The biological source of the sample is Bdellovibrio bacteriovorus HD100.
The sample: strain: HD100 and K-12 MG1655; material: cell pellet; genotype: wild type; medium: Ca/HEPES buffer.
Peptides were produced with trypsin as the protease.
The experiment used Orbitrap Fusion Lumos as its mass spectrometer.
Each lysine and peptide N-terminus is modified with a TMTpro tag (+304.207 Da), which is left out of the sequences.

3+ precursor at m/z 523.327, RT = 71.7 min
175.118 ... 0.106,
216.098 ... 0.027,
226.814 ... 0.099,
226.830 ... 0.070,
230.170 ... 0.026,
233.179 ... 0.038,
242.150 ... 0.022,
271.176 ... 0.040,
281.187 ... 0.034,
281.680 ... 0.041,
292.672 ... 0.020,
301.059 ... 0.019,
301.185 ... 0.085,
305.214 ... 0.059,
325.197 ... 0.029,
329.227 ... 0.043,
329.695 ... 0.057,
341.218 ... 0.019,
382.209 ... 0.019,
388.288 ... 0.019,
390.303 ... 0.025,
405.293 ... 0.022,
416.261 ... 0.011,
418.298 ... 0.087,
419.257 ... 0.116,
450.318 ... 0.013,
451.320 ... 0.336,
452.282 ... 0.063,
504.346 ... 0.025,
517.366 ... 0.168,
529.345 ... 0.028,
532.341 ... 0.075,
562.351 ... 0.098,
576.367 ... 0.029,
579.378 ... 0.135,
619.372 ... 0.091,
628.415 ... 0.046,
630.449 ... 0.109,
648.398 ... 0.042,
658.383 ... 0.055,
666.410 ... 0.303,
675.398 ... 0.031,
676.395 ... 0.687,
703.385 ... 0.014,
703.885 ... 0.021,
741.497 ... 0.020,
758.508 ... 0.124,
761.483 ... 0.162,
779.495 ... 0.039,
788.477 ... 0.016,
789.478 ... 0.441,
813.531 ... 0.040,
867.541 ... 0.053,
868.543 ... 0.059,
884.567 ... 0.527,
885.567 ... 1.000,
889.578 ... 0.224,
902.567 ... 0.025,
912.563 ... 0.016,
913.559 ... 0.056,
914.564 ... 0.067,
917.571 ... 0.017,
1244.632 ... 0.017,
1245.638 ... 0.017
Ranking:
1. NLSGLLSQK, probability 99%
Elemental formula: C57[13C]14H124N14[15N]4O20
Matched intensity: 43%
Backbone bonds with an ion: 8 of 8
Species: Bdellovibrio bacteriovorus
Measured neutral mass: 1566.959 Da
Order not fixed by the main ion series: none
Peak assignments: 216.098 is internal SQ, 281.680 is y2-NH3²⁺, 305.214 is tag ion, 325.197 is y3-NH3²⁺, 419.257 is b1, 451.320 is y1, 504.346 is a2, 532.341 is b2, 562.351 is y2-NH3, 579.378 is y2, 619.372 is b3, 648.398 is y3-H2O, 658.383 is b4-H2O, 666.410 is y3, 676.395 is b4, 761.483 is y4-H2O, 779.495 is y4, 789.478 is b5, 902.567 is b6